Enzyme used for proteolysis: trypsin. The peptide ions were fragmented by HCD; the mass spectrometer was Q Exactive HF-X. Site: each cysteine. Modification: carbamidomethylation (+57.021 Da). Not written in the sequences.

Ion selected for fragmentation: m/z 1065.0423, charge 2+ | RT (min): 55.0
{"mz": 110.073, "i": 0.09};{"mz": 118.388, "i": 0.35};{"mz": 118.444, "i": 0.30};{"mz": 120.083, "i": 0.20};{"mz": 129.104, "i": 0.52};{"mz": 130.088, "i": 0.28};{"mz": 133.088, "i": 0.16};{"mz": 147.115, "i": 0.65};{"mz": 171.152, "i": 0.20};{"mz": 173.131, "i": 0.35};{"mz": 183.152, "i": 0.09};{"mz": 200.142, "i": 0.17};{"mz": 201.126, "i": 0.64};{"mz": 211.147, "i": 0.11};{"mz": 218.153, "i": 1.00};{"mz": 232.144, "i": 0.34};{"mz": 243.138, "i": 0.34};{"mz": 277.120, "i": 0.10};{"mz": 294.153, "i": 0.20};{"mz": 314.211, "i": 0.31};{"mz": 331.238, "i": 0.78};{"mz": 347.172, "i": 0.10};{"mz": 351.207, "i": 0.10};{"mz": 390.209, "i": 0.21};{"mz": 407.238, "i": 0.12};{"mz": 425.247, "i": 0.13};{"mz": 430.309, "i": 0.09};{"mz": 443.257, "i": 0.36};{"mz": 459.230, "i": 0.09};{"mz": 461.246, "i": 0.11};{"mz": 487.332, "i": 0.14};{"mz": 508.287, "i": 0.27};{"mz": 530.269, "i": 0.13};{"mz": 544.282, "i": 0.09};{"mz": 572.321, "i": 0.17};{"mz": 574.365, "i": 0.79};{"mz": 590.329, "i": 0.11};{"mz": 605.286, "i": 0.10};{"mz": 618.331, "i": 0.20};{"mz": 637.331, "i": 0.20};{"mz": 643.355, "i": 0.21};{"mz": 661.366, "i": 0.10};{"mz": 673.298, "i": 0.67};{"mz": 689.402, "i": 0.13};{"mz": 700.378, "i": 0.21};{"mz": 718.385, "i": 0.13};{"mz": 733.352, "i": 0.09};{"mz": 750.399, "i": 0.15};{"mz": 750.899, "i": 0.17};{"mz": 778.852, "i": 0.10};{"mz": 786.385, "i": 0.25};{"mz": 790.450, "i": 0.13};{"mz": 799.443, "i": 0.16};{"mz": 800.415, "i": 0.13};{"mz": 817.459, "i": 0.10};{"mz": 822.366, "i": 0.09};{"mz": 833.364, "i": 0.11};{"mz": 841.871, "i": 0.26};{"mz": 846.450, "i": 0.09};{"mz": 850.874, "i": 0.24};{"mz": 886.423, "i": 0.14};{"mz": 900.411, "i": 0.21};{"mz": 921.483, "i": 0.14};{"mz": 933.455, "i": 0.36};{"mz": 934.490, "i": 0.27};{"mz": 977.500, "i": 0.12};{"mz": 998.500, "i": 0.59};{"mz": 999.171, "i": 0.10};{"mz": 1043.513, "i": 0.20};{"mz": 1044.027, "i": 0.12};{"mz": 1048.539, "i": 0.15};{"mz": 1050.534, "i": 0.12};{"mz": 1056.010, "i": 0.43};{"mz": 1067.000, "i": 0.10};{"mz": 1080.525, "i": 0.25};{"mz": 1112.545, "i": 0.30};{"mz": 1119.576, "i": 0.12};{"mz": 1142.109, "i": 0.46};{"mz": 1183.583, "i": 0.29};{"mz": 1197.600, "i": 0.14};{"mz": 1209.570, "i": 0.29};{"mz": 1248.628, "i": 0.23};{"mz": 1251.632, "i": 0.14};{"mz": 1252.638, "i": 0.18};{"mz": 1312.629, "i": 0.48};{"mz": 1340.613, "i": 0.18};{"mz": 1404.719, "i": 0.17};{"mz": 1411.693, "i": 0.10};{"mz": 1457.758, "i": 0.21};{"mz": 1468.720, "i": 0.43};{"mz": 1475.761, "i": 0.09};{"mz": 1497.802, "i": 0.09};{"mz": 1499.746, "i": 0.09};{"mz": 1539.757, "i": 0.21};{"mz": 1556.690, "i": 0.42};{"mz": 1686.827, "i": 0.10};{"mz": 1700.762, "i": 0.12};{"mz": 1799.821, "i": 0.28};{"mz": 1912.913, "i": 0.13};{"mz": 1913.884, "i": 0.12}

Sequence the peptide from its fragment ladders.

The 2+ precursor at m/z 1065.0423 corresponds to a neutral mass of 2128.070 Da.

Reading from the C-terminal end, the y series starts at water plus a proton (19.018):
y1 147.115: +128.097 = K
y2 294.153: +147.038 = M(+15.99)
y3 407.238: +113.085 = L/I
y4 508.287: +101.049 = T
y5 637.331: +129.044 = E
y(n) 998.500: +361.169 = a gap that this step does not resolve
y(n) 1112.545: +114.045 = N
y(n) 1183.583: +71.038 = A
y(n) 1312.629: +129.046 = E
y(n) 1411.693: +99.064 = V
y(n) 1468.720: +57.027 = G
y(n) 1539.757: +71.037 = A
y(n) 1686.827: +147.070 = F
Going from the last y ion to the whole peptide (MH+): 442.25 = a gap that this step does not resolve

b ladder as read from the N-terminus, with a proton (1.007) as the base:
b2 201.126: +200.119 = a gap, perhaps L/I + S, or T + V
b3 314.211: +113.085 = L/I
b4 443.257: +129.046 = E
b5 590.329: +147.072 = F
b6 661.366: +71.037 = A
b7 718.385: +57.019 = G
b8 817.459: +99.074 = V

Combined: [gap 200.119]LEFAGVEAN[gap 361.169]ETLM[+15.9949]K. These steps give only the mass of each gap. L is written for L/I.

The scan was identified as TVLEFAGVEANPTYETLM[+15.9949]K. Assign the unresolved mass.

TV accounts for the 200.119 gap (calc. 200.116).
PTY accounts for the 361.169 gap (calc. 361.164).
Peptide mass: 2128.040 Da (calculated).

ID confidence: near certain, 99%
Identified fragments: 120.083: Imm-F, 129.104: y1-H2O, 130.088: y1-NH3, 147.115: y1, 173.131: a2, 201.126: b2, 294.153: y2, 314.211: b3, 390.209: y3-NH3, 407.238: y3, 425.247: b4-H2O, 443.257: b4, 461.246: LEFA internal, 508.287: y4, 572.321: b5-H2O, 590.329: b5, 637.331: y5, 643.355: b6-H2O, 661.366: b6, 700.378: b7-H2O, 718.385: b7, 799.443: b8-H2O, 817.459: b8, 998.500: y8, 1048.539: y9-CH4SO, 1112.545: y9, 1119.576: y10-CH4SO, 1183.583: y10, 1248.628: y11-CH4SO, 1312.629: y11, 1404.719: y13-CH4SO, 1411.693: y12, 1468.720: y13, 1475.761: y14-CH4SO, 1539.757: y14, 1686.827: y15
Probable co-eluting peptide: TREGNDLFFEMTDSGVIAK/2 at m/z 1065.53, with 218.153: y2, 331.238: y3, 430.309: y4, 487.332: y5, 574.365: y6, 673.298: b6, 786.385: b7, 921.483: y9, 933.455: b8, 1050.534: y10, 1080.525: b9, 1197.600: y11, 1209.570: b10, 1340.613: b11, 1457.758: y13, 1556.690: b13, 1799.821: b16, 1912.913: b17